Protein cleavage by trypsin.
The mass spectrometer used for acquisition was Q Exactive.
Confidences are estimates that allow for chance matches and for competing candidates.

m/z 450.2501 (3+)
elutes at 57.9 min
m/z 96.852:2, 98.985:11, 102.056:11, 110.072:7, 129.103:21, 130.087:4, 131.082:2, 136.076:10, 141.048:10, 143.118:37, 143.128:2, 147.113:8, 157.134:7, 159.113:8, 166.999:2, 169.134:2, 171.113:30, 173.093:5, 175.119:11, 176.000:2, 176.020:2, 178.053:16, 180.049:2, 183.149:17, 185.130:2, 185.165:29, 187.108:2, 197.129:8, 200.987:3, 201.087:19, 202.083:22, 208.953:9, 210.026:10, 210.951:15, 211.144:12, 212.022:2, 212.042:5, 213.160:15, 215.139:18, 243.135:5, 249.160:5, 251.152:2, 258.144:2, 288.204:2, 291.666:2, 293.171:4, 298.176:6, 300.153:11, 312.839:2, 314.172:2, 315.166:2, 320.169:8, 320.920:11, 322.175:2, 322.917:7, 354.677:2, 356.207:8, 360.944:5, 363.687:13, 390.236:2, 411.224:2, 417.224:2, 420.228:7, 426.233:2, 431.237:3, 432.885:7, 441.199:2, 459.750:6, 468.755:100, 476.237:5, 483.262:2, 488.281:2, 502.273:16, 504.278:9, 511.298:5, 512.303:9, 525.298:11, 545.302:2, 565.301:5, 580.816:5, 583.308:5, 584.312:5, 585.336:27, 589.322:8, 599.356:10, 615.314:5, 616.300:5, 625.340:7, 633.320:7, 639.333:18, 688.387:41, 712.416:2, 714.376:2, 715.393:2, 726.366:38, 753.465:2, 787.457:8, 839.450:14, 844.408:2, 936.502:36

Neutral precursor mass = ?
Applying (m/z − 1.00728) × 3 yields 1347.728 Da.

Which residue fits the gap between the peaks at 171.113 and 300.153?
A difference of 129.040 is observed; it matches glutamate (E), residue mass 129.043.

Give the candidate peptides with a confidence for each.
VAELPLSHAQQR (very high)

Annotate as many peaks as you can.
{"y1": 175.12, "y3": 431.24, "y4": 502.27, "y5": 639.33, "y5(2+)": 320.17, "y6": 726.37, "y6(2+)": 363.69, "y7": 839.45, "y7(2+)": 420.23, "y8": 936.50, "y8(2+)": 468.76, "y9(2+)": 525.30, "y11(2+)": 625.34, "y11(3+)": 417.22, "b2": 171.11, "b3": 300.15, "y6-H2O(2+)": 354.68, "y7-H2O(2+)": 411.22, "y10-H2O(2+)": 580.82, "a2": 143.12, "internal-AE-CO": 173.09, "internal-LP-CO": 183.15, "internal-AE": 201.09, "internal-LP": 211.14, "internal-EL-CO": 215.14, "internal-EL": 243.14, "internal-PLS": 298.18, "internal-AEL": 314.17, "immonium E": 102.06, "immonium H": 110.07}